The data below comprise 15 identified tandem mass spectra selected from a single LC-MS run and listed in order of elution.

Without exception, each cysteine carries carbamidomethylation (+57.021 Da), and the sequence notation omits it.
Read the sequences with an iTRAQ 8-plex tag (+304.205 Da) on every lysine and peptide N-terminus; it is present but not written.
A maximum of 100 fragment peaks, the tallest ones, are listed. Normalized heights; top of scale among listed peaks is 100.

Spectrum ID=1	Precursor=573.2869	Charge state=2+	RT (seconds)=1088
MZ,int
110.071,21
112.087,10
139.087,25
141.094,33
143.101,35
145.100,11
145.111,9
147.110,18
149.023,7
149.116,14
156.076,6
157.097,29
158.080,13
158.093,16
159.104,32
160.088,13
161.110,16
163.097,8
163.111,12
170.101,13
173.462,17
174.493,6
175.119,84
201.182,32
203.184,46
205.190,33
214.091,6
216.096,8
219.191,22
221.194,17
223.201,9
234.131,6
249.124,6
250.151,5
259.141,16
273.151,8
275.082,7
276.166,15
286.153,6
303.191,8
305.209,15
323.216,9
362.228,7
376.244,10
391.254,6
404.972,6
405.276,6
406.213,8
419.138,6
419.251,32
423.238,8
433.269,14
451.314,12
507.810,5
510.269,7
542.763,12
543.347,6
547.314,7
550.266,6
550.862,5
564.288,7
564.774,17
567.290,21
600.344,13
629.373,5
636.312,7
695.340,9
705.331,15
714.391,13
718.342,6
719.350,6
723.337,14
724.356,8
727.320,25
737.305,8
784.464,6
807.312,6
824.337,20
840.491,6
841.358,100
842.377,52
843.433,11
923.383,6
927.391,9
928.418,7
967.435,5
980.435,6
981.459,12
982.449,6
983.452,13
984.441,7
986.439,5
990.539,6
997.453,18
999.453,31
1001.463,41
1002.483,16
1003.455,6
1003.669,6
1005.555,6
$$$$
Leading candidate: NCGSFTR, 0.99
Annotated peaks: 112.087 [imm R-NH3]; 158.093 [y1-NH3]; 175.119 [y1]; 259.141 [y2-NH3]; 276.166 [y2]; 391.254 [a1]; 406.213 [y3-NH3]; 419.251 [b1]; 423.238 [y3]; 510.269 [y4]; 550.266 [y5-NH3]; 564.288 [precursor-H2O++]; 564.774 [precursor-NH3++]; 567.290 [y5]; 636.312 [b3]; 705.331 [b4-H2O]; 723.337 [b4]; 727.320 [y6]

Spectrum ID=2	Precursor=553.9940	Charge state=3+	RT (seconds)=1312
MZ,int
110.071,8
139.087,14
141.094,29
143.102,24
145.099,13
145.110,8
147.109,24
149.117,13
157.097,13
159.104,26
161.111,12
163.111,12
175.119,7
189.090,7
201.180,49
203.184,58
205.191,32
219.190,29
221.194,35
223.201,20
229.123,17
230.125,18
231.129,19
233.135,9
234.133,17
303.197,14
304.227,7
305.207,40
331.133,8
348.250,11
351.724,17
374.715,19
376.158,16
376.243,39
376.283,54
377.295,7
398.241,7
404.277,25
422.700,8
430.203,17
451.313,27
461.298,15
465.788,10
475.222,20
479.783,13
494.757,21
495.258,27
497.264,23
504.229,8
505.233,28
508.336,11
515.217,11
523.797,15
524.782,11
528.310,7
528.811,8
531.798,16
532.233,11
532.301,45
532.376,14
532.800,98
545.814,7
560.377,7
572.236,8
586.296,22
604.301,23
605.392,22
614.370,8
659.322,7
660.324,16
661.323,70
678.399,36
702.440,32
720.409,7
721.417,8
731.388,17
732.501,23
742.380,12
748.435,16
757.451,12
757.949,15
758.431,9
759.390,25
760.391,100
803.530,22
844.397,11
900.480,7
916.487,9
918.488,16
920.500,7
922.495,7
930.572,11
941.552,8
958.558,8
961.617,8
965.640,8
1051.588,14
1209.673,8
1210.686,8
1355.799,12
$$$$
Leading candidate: ASERPLPPGK, 0.90
Annotated peaks: 303.197 [y3++]; 348.250 [a1]; 351.724 [y4++]; 374.715 [b4++]; 376.243 [b1]; 451.313 [y1]; 479.783 [b6++]; 508.336 [y2]; 528.310 [b7++]; 528.811 [b7++ isotope]; 605.392 [y3]; 702.440 [y4]; 731.388 [b4-NH3]; 748.435 [b4]; 941.552 [b6-NH3]; 958.558 [b6]; 1209.673 [b9]; 1210.686 [b9 isotope]

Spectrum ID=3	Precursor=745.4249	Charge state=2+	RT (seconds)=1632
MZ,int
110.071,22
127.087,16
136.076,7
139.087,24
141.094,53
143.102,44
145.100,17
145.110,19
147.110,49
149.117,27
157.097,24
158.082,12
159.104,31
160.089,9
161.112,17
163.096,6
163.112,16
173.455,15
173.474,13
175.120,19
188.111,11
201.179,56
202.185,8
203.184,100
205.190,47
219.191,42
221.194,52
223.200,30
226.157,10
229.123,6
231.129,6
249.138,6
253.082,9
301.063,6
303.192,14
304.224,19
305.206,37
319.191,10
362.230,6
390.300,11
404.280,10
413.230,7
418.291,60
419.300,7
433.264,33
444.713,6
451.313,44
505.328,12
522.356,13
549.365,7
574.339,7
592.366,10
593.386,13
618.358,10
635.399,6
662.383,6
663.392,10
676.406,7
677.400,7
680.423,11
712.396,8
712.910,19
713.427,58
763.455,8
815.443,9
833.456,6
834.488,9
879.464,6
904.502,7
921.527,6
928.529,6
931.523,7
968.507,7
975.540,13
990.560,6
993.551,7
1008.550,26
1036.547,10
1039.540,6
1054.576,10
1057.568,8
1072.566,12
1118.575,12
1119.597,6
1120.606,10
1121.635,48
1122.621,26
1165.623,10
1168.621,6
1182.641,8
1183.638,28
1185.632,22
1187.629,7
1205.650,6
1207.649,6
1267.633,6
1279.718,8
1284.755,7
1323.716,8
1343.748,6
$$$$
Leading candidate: LSSAM[+15.9949]SAAK, 0.90
Annotated peaks: 390.300 [a1]; 418.291 [b1]; 451.313 [y1]; 505.328 [b2]; 522.356 [y2]; 574.339 [b3-H2O]; 592.366 [b3]; 593.386 [y3]; 635.399 [a4]; 663.392 [b4]; 680.423 [y4]; 713.427 [precursor-CH4SO++]; 763.455 [y5-CH4SO]; 879.464 [b6-H2O]; 904.502 [b7-CH4SO]; 921.527 [y7-CH4SO]; 968.507 [b7]; 975.540 [b8-CH4SO]; 1039.540 [b8]; 1072.566 [y8]

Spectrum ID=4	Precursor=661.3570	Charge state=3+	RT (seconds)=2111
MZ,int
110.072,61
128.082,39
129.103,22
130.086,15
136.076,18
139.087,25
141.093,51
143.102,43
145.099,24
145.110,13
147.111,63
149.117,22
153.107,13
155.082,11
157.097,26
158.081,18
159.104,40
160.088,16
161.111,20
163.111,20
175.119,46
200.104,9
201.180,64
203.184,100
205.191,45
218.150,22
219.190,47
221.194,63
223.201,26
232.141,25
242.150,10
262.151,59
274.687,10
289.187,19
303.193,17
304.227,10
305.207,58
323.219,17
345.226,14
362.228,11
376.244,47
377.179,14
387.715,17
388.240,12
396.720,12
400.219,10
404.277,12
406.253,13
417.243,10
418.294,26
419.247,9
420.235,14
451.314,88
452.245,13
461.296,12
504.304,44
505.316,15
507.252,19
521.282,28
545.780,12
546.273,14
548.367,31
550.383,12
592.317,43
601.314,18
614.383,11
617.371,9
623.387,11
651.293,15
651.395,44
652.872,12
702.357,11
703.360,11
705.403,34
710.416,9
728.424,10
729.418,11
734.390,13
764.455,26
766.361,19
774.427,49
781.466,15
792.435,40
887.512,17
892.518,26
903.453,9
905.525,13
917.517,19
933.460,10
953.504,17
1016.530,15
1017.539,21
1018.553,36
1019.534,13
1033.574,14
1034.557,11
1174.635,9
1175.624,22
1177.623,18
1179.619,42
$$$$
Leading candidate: AQFIQHGDACVK, 0.99
Annotated peaks: 110.072 [imm H]; 376.244 [b1]; 451.314 [y1]; 504.304 [b2]; 545.780 [y7++]; 550.383 [y2]; 592.317 [b8-H2O++]; 601.314 [b8++]; 623.387 [a3]; 710.416 [y3]; 764.455 [b4]; 781.466 [y4]; 892.518 [b5]; 953.504 [y6]

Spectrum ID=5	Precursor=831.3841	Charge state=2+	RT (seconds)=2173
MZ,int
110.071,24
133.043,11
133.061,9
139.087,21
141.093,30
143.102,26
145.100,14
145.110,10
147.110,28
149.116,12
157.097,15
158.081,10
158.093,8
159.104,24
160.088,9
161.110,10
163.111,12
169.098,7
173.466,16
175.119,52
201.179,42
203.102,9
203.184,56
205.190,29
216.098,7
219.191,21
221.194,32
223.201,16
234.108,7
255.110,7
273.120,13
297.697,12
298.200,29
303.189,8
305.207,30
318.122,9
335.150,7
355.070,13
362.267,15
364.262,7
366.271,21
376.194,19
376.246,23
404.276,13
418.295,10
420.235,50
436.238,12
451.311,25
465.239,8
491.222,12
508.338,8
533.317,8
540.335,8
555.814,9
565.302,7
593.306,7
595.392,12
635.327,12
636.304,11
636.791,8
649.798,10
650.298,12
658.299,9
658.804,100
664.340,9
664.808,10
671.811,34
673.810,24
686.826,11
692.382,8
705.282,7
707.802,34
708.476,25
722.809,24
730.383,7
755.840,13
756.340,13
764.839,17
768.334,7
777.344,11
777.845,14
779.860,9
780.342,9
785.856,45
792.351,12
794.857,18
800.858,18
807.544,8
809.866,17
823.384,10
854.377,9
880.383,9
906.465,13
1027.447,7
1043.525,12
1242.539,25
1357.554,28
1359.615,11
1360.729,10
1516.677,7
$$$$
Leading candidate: DTNFGTNCICR, 0.90
Annotated peaks: 133.043 [imm C(cam)]; 158.093 [y1-NH3]; 175.119 [y1]; 318.122 [y2-NH3]; 335.150 [y2]; 635.327 [b3]; 705.282 [y5-NH3]; 880.383 [y7]; 1027.447 [y8]; 1242.539 [y10]

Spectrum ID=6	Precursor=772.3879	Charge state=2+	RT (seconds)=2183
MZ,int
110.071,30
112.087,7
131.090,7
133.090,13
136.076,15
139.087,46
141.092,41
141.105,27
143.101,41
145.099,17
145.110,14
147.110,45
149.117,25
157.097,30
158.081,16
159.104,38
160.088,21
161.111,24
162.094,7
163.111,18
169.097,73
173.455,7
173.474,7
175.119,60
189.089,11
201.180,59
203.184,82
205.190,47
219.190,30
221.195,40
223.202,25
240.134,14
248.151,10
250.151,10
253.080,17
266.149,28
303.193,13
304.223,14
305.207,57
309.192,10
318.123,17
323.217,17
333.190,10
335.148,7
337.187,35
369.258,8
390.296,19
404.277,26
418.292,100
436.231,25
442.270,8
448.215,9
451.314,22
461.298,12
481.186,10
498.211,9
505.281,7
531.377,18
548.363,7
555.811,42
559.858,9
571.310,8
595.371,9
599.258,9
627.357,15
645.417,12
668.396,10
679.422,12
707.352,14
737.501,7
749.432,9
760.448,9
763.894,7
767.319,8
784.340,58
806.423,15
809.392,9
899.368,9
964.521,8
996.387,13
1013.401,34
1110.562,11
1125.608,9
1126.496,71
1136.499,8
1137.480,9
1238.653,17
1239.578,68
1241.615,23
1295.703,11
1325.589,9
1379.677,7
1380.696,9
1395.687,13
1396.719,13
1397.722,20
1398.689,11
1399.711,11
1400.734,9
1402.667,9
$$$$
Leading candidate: IINDNATYCR, 0.99
Annotated peaks: 112.087 [imm R-NH3]; 136.076 [imm Y]; 175.119 [y1]; 318.123 [y2-NH3]; 335.148 [y2]; 390.296 [a1]; 418.292 [b1]; 481.186 [y3-NH3]; 498.211 [y3]; 531.377 [b2]; 599.258 [y4]; 645.417 [b3]; 760.448 [b4]; 763.894 [precursor-NH3++]; 767.319 [y6-NH3]; 784.340 [y6]; 899.368 [y7]; 996.387 [y8-NH3]; 1013.401 [y8]; 1126.496 [y9]

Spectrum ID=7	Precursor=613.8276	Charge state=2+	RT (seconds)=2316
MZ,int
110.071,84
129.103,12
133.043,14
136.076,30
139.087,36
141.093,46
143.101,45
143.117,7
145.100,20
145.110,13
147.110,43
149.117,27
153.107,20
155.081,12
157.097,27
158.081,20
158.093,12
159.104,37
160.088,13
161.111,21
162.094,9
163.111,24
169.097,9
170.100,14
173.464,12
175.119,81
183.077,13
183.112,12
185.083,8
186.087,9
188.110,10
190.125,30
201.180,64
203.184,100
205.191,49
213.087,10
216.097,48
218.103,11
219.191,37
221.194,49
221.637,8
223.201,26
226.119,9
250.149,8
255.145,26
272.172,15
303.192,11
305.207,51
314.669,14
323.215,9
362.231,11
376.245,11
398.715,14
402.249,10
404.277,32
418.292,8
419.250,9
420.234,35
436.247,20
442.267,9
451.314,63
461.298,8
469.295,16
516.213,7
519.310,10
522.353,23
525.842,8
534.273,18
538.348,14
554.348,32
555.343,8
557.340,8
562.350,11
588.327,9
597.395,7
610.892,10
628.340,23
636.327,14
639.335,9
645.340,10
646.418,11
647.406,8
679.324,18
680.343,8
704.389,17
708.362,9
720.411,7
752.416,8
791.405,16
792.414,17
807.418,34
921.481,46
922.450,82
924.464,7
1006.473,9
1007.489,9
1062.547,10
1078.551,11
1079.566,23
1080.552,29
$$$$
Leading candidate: DVCLYPR, 0.90
Annotated peaks: 133.043 [imm C(cam)]; 136.076 [imm Y]; 158.093 [y1-NH3]; 175.119 [y1]; 255.145 [y2-NH3]; 272.172 [y2]; 420.234 [b1]; 519.310 [b2]; 708.362 [y5]; 792.414 [b4]; 807.418 [y6]

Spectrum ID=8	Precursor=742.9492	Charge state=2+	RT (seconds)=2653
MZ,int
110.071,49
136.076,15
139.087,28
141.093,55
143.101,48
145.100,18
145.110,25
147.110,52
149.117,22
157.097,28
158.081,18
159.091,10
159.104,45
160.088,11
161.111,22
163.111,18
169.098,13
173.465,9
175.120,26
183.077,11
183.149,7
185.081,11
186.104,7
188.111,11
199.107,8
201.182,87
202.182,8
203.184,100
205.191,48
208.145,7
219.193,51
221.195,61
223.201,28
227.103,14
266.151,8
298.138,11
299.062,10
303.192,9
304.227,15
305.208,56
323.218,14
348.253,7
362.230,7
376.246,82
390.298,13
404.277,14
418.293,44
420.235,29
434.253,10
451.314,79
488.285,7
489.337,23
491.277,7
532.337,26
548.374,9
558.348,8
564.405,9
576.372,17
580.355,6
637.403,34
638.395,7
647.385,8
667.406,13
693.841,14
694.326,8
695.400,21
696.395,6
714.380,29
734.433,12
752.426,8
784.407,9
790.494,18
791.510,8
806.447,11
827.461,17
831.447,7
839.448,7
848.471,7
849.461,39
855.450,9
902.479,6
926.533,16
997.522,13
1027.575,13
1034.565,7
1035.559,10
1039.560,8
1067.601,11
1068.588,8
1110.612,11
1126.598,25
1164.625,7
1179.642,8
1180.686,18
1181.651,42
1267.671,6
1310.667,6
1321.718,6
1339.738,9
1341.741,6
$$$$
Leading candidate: INYPEIK, 0.90
Annotated peaks: 136.076 [imm Y]; 390.298 [a1]; 418.293 [b1]; 451.314 [y1]; 532.337 [b2]; 564.405 [y2]; 667.406 [a3]; 695.400 [b3]; 734.433 [precursor-NH3++]; 790.494 [y4]; 1034.565 [b6]; 1067.601 [y6]

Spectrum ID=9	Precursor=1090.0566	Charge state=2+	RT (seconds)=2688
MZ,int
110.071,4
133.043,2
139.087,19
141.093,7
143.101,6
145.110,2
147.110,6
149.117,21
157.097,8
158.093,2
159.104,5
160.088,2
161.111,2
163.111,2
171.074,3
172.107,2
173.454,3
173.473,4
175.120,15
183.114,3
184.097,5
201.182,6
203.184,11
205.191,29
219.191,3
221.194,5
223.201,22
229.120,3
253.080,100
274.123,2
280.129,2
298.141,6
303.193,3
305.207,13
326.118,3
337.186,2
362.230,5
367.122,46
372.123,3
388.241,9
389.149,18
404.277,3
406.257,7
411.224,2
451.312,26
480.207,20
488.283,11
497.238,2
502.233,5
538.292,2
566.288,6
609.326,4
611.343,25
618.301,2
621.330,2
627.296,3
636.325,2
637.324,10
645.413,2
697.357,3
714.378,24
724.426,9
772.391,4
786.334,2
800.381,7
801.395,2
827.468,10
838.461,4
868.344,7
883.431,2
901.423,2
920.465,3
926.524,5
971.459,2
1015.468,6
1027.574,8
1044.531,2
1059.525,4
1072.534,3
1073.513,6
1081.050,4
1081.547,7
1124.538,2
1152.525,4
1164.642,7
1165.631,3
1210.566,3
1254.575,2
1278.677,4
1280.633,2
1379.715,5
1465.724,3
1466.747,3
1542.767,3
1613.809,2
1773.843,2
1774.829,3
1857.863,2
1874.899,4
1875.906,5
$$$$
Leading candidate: TCAYTNHTVLPEALER, 0.99
Annotated peaks: 110.071 [imm H]; 133.043 [imm C(cam)]; 158.093 [y1-NH3]; 175.120 [y1]; 406.257 [b1]; 488.283 [y4]; 538.292 [a2]; 566.288 [b2]; 609.326 [a3]; 618.301 [b8-H2O++]; 627.296 [b8++]; 637.324 [b3]; 697.357 [y6-NH3]; 714.378 [y6]; 772.391 [a4]; 800.381 [b4]; 827.468 [y7]; 883.431 [b5-H2O]; 901.423 [b5]; 926.524 [y8]; 1015.468 [b6]; 1027.574 [y9]; 1081.050 [precursor-H2O++]; 1081.547 [precursor-NH3++]; 1124.538 [a7]; 1152.525 [b7]; 1164.642 [y10]; 1278.677 [y11]; 1379.715 [y12]; 1465.724 [b10]; 1542.767 [y13]; 1613.809 [y14]; 1773.843 [y15]

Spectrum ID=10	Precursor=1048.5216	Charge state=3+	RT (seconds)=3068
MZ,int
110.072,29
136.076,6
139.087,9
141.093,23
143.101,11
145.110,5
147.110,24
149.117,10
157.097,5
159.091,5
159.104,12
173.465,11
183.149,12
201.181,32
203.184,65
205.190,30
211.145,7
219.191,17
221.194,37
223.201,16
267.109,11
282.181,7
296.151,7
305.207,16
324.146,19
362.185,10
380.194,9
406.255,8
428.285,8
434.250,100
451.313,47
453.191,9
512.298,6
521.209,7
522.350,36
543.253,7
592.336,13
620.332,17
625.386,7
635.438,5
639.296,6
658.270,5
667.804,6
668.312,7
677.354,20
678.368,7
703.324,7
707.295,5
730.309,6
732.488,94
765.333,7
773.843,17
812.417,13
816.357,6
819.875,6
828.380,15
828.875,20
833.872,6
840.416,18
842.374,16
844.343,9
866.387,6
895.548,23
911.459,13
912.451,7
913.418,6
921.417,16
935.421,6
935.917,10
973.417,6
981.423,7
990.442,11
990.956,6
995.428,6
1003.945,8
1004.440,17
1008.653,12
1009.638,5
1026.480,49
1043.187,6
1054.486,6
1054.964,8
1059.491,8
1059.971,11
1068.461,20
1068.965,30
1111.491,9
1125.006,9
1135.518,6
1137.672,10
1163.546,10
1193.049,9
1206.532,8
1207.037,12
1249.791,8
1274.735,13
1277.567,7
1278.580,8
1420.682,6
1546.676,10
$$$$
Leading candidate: EWGYADHNGPDHWHELYPIAK, 0.99
Annotated peaks: 110.072 [imm H]; 136.076 [imm Y]; 159.091 [imm W]; 183.149 [PI-CO internal]; 211.145 [PI internal]; 267.109 [HE internal]; 282.181 [PIA internal]; 296.151 [HW-CO internal]; 324.146 [HW internal]; 380.194 [HEL internal]; 406.255 [a1]; 434.250 [b1]; 451.313 [y1]; 522.350 [y2]; 543.253 [HELY internal]; 592.336 [a2]; 620.332 [b2]; 635.438 [y3]; 639.296 [b8++]; 667.804 [b9++]; 677.354 [b3]; 732.488 [y4]; 765.333 [b11-NH3++]; 773.843 [b11++]; 812.417 [a4]; 833.872 [b12-NH3++]; 840.416 [b4]; 842.374 [b12++]; 895.548 [y5]; 911.459 [b5]; 935.421 [b13++]; 935.917 [b13++ isotope]; 995.428 [b14-NH3++]; 1003.945 [b14++]; 1004.440 [b14++ isotope]; 1026.480 [b6]; 1068.461 [b15++]; 1068.965 [b15++ isotope]; 1125.006 [b16++]; 1137.672 [y7]; 1163.546 [b7]; 1206.532 [b17++]; 1207.037 [b17++ isotope]; 1274.735 [y8]; 1277.567 [b8]; 1278.580 [b8 isotope]; 1546.676 [b11]

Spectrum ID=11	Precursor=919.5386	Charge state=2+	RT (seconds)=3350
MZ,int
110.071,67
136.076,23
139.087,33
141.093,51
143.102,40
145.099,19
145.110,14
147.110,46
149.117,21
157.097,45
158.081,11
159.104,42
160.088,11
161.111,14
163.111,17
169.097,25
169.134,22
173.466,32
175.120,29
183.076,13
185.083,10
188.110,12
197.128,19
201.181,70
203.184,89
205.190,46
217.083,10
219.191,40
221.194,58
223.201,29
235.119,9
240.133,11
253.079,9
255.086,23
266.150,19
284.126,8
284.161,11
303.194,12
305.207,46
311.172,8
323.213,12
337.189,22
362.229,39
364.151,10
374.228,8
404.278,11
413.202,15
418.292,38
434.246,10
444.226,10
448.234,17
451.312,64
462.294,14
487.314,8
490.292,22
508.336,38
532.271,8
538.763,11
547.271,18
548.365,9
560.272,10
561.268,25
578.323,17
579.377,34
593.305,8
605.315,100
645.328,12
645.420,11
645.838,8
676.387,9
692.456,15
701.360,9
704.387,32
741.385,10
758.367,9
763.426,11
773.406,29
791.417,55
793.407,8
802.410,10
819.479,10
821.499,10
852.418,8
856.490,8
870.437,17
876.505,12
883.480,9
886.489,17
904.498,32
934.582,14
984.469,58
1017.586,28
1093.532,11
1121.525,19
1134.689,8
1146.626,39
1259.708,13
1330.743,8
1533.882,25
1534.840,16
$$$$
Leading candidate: GQDVSILEIAGK, 0.99
Annotated peaks: 362.229 [b1]; 451.312 [y1]; 462.294 [a2]; 490.292 [b2]; 508.336 [y2]; 579.377 [y3]; 605.315 [b3]; 676.387 [a4]; 692.456 [y4]; 704.387 [b4]; 763.426 [a5]; 773.406 [b5-H2O]; 791.417 [b5]; 821.499 [y5]; 876.505 [a6]; 886.489 [b6-H2O]; 904.498 [b6]; 934.582 [y6]; 1017.586 [b7]; 1134.689 [y8]; 1146.626 [b8]; 1259.708 [b9]; 1330.743 [b10]

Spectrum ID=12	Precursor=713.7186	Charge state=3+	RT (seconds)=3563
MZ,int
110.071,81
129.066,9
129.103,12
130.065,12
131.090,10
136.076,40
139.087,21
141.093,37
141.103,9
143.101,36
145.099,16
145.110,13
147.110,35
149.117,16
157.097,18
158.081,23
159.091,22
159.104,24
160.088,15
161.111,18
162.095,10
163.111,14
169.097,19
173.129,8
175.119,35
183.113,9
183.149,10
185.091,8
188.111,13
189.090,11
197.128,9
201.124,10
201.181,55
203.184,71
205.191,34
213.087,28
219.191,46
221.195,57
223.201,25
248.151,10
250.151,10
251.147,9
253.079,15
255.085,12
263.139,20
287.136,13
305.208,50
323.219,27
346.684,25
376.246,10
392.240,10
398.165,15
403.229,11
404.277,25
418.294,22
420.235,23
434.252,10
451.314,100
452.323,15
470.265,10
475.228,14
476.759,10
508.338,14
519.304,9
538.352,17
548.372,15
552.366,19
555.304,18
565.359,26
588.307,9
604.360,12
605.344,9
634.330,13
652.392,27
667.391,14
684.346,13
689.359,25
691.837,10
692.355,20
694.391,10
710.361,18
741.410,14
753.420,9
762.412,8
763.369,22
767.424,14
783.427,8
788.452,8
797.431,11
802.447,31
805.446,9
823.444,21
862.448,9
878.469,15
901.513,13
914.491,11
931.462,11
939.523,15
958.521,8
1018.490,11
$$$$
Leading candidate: SYHIFYQIMSNK, 0.99
Annotated peaks: 110.071 [imm H]; 136.076 [imm Y]; 305.208 [cleaved tag]; 346.684 [b3++]; 392.240 [b1]; 403.229 [b4++]; 451.314 [y1]; 476.759 [b5++]; 555.304 [b2]; 565.359 [y2]; 652.392 [y3]; 692.355 [b3]; 783.427 [y4]; 805.446 [b4]

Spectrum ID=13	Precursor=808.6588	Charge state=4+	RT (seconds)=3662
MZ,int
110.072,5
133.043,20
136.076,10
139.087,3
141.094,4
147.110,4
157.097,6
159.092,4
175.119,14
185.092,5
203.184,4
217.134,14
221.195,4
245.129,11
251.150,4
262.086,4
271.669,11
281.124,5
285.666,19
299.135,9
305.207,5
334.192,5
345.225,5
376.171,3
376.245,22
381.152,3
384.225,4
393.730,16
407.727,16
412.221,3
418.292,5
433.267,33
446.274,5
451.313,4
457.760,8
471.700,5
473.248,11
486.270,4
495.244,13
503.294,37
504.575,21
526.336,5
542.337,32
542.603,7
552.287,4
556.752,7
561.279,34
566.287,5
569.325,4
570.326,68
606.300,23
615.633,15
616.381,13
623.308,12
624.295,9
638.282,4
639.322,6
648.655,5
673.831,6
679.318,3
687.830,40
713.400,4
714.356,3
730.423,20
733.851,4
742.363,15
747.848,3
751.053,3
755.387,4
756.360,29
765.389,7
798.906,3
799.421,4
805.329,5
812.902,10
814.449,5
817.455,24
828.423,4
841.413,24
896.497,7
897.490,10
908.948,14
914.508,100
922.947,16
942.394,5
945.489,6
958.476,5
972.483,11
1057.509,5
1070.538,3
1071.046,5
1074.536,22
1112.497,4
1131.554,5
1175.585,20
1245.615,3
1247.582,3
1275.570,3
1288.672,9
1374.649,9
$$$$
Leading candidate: AGHPFMWNEHLGYVLTCPSNLGTGLR, 0.99
Annotated peaks: 110.072 [imm H]; 133.043 [imm C(cam)]; 136.076 [imm Y]; 157.097 [PS-CO internal]; 159.092 [imm W]; 175.119 [y1]; 185.092 [PS internal]; 217.134 [PF-CO internal]; 245.129 [PF internal]; 251.150 [HL internal]; 262.086 [TC internal]; 281.124 [PSN-H2O internal]; 285.666 [b3++]; 299.135 [PSN internal]; 334.192 [b4++]; 345.225 [y3]; 376.171 [PFM internal]; 376.245 [b1]; 381.152 [NEH internal]; 407.727 [b5++]; 412.221 [PSNL internal]; 433.267 [b2]; 446.274 [y4]; 457.760 [y9++]; 473.248 [b6++]; 486.270 [y5-NH3]; 503.294 [y5]; 504.575 [b10+++]; 542.337 [a3]; 561.279 [b12+++]; 566.287 [b7++]; 570.326 [b3]; 615.633 [b13+++]; 616.381 [y6]; 623.308 [b8++]; 648.655 [b14+++]; 679.318 [b9-NH3++]; 687.830 [b9++]; 713.400 [y7-NH3]; 730.423 [y7]; 747.848 [b10-NH3++]; 756.360 [b10++]; 805.329 [PFMWNE internal]; 812.902 [b11++]; 814.449 [b5]; 817.455 [y8]; 841.413 [b12++]; 896.497 [y9-H2O]; 897.490 [y9-NH3]; 914.508 [y9]; 922.947 [b13++]; 945.489 [b6]; 972.483 [b14++]; 1057.509 [y10-NH3]; 1070.538 [b16-H2O++]; 1071.046 [b16-NH3++]; 1074.536 [y10]; 1131.554 [b7]; 1175.585 [y11]; 1245.615 [b8]; 1288.672 [y12]; 1374.649 [b9]

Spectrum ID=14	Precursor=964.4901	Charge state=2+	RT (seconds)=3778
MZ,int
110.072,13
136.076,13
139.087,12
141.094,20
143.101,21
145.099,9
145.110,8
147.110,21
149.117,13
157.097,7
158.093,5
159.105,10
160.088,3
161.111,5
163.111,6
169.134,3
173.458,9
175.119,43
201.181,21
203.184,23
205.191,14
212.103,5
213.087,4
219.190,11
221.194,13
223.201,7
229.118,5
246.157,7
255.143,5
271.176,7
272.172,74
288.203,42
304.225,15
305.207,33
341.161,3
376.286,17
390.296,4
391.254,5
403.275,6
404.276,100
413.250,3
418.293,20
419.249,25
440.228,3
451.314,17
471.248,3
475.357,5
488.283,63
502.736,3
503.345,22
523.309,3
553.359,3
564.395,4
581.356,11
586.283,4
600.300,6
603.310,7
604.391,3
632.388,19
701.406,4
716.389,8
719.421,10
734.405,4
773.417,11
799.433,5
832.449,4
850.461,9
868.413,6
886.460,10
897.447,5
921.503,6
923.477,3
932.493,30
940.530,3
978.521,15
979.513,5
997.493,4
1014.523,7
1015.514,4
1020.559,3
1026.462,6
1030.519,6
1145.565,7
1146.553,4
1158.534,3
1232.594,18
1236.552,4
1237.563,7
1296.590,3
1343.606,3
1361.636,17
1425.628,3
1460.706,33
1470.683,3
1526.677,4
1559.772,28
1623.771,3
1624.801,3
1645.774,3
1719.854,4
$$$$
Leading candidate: VVESMQSM[+15.9949]LDAEIR, 0.99
Annotated peaks: 158.093 [y1-NH3]; 175.119 [y1]; 271.176 [y2-NH3]; 288.203 [y2]; 376.286 [a1]; 404.276 [b1]; 471.248 [y4-NH3]; 475.357 [a2]; 488.283 [y4]; 503.345 [b2]; 586.283 [y5-NH3]; 603.310 [y5]; 604.391 [a3]; 632.388 [b3]; 701.406 [b4-H2O]; 716.389 [y6]; 719.421 [b4]; 799.433 [y7-CH4SO]; 832.449 [b5-H2O]; 850.461 [b5]; 886.460 [y8-CH4SO]; 932.493 [precursor-CH4SO++]; 978.521 [b6]; 1014.523 [y9-CH4SO]; 1145.565 [y10-CH4SO]; 1232.594 [y11-CH4SO]; 1296.590 [y11]; 1361.636 [y12-CH4SO]; 1425.628 [y12]; 1460.706 [y13-CH4SO]

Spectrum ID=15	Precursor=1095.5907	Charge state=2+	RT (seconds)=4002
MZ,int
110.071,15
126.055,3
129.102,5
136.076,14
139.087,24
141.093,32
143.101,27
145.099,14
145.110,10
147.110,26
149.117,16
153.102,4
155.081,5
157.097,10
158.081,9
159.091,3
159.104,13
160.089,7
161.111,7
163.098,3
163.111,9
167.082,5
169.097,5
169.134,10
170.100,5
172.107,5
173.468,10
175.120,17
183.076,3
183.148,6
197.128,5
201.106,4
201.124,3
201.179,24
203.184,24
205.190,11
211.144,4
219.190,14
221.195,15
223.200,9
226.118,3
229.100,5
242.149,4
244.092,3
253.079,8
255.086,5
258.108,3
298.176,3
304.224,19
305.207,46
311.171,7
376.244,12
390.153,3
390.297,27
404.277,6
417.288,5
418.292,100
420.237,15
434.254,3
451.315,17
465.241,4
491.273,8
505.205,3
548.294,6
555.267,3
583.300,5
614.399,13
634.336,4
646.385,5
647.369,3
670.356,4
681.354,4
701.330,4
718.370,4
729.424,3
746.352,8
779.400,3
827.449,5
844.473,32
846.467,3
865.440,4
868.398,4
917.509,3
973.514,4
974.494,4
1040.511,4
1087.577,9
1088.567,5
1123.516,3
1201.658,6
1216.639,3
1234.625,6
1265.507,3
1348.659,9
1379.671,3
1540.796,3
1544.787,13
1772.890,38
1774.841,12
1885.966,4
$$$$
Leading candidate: IPMPVNFNEPLSMLQR, 0.99
Annotated peaks: 175.120 [y1]; 298.176 [PLS internal]; 311.171 [PVN internal]; 390.297 [a1]; 418.292 [b1]; 505.205 [NFNE internal]; 634.336 [y5]; 646.385 [b3]; 670.356 [PLSMLQ internal]; 701.330 [PVNFNE internal]; 827.449 [y7-NH3]; 844.473 [y7]; 973.514 [y8]; 1087.577 [y9]; 1234.625 [y10]; 1348.659 [y11]; 1544.787 [y13]; 1772.890 [y15]

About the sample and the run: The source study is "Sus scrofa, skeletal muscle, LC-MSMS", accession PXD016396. In terms of species, the sample is from Sus scrofa domesticus. Conditions of this sample: run type: fraction series; strain: Duroc x Landrace x Large White crossbred; material: longissimus dorsi skeletal muscle; multiplexed diets: control (1.31% lysine), lysine deficiency (0.83% lysine), lysine rescue, pooled reference; fraction: 14. The protease used was trypsin. Spectra from Orbitrap Fusion, fragmentation method HCD.